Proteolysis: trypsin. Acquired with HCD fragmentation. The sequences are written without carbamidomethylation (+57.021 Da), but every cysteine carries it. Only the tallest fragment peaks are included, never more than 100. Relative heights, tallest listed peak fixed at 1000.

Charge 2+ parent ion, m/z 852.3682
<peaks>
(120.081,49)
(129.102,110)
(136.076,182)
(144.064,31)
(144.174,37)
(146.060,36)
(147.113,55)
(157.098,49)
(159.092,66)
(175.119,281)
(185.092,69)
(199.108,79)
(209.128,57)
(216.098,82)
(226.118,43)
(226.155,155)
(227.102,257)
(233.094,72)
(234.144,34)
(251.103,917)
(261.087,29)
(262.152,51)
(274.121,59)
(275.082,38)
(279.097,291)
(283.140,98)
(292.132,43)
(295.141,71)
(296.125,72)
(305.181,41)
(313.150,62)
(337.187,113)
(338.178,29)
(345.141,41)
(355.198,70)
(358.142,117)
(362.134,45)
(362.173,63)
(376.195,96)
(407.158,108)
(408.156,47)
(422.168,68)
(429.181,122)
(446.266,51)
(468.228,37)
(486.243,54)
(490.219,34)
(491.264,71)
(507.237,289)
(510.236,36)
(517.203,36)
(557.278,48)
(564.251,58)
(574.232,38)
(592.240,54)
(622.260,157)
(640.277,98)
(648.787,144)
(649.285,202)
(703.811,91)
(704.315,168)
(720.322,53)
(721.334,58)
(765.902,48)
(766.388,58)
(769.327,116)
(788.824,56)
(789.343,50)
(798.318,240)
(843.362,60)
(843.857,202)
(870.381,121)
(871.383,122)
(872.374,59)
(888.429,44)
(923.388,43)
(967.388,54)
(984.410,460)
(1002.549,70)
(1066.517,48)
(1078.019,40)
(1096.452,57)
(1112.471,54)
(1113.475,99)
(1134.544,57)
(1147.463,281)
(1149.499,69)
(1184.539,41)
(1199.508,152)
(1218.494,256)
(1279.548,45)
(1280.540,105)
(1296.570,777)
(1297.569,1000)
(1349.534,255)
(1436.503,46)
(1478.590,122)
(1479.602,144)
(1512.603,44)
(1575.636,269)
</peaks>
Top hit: KPEMAYWGCNYER, almost certain
Elemental formula: C75H106N20O22S2
Theoretical neutral mass: 1702.7232 Da
Precursor mass error: -0.8 ppm
Backbone bonds with an ion: 8 of 12
Observed mass: 1702.722 Da
Stretches of unproven order: G8-E12
Matched peaks:
- 136.076: imm. Y
- 159.092: imm. W
- 175.119: y1+
- 209.128: b2-NH3+
- 226.155: b2+
- 337.187: b3-H2O+
- 355.198: b3+
- 358.142: int(PEM)
- 429.181: int(PEMA)
- 468.228: b4-H2O+
- 486.243: b4+
- 557.278: b5+
- 564.251: y4-NH3+
- 574.232: y8++
- 592.240: int(PEMAY)
- 798.318: y6+
- 843.362: parent-H2O++
- 843.857: parent-NH3++
- 967.388: y7-NH3+
- 984.410: y7+
- 1147.463: y8+
- 1218.494: y9+
- 1349.534: y10+
- 1478.590: y11+
- 1479.602: y11+ isotope
- 1512.603: b12-NH3+
- 1575.636: y12+
Further peaks fit a co-eluting peptide: DYQPSQNTFDMNSR (2+), giving y2+ 262.152, b2+ 279.097, y3+ 376.195, b3+ 407.158, y4+ 507.237, y5+ 622.260, y6+ 769.327, y7+ 870.381, y10+ 1199.508, y11+ 1296.570